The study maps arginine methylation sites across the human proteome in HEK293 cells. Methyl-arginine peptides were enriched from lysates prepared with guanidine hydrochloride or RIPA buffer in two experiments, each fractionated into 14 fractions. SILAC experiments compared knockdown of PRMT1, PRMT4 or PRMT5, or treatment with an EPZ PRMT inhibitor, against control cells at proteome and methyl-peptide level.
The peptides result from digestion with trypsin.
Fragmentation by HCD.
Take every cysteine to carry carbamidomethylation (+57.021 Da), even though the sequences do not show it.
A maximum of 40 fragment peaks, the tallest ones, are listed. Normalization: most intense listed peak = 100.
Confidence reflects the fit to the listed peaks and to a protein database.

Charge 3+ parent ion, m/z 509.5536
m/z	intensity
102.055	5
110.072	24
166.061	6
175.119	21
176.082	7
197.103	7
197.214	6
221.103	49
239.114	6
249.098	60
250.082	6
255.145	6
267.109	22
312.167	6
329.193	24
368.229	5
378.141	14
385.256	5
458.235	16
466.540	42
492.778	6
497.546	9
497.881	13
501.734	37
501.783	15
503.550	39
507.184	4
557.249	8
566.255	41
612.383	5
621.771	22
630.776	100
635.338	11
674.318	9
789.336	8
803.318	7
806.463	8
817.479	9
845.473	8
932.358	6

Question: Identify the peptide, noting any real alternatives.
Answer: EHEEGRDSEEGPR - very strong

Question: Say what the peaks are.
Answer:
175.119 → y1
329.193 → y3
458.235 → y4
789.336 → y7
501.734 → y9²⁺
566.255 → y10²⁺
630.776 → y11²⁺
466.540 → y12³⁺
267.109 → b2
255.145 → y2-NH3
312.167 → y3-NH3
557.249 → y10-H2O²⁺
621.771 → y11-H2O²⁺
249.098 → b2-H2O
378.141 → b3-H2O
507.184 → b4-H2O
102.055 → a1
239.114 → a2
503.550 → precursor-H2O³⁺
110.072 → immonium H